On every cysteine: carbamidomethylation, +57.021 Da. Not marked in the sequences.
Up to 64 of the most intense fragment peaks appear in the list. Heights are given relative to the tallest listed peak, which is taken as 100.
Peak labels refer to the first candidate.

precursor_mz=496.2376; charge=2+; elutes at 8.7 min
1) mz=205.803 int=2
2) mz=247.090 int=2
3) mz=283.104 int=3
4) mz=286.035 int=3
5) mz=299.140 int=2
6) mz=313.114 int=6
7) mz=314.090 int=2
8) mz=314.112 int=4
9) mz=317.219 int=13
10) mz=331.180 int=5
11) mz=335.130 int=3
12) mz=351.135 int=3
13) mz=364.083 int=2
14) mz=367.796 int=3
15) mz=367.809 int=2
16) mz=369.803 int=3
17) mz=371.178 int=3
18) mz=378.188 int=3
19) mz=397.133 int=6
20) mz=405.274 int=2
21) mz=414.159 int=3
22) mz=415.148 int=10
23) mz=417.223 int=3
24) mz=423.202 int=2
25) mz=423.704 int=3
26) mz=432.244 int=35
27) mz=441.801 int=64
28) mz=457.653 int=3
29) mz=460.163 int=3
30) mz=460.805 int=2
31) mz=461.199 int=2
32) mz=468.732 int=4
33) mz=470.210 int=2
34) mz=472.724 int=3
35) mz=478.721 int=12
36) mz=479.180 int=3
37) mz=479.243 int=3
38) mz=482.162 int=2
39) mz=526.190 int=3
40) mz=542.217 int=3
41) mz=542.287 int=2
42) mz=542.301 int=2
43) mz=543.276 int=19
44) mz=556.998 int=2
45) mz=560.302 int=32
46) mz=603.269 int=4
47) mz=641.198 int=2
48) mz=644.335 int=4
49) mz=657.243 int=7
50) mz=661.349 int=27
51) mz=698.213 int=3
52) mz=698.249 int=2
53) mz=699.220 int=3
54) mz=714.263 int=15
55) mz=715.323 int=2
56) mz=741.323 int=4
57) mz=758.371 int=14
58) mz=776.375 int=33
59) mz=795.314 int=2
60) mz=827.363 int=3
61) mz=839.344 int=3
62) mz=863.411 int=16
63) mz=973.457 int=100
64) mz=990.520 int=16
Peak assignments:
m/z 313.114: b3-H2O
m/z 317.219: y3
m/z 331.180: y6(2+)
m/z 414.159: b4-H2O
m/z 415.148: b4-NH3
m/z 423.202: y8-H2O(2+)
m/z 432.244: y4
m/z 460.163: int DTQD
m/z 542.217: b5-H2O
m/z 542.287: y5-H2O
m/z 543.276: y5-NH3
m/z 560.302: y5
m/z 657.243: b6-H2O
m/z 661.349: y6
m/z 714.263: b7-H2O
m/z 758.371: y7-H2O
m/z 776.375: y7
m/z 863.411: y8
Top hit: QSDTQDGIK
Confidence in the match: 99%
Modified residues: none
Chemical formula: C39H66N12O18
Theoretical neutral mass: 990.4618 Da
Precursor mass error: -1.2 ppm
Intensity explained: 44%
Bond coverage: 6 of 8
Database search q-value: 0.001
From protein: TonB-dependent receptor (CCNA_02048, A0A0H3C9P0)
Organism: Caulobacter vibrioides
Specificity: one end was not made by the enzyme

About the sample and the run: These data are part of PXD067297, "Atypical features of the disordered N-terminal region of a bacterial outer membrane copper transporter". The sample comes from Caulobacter vibrioides NA1000. Conditions of this sample: strain: NA1000; medium: PYE. The protease here was trypsin. The mass spectrometer was timsTOF Pro.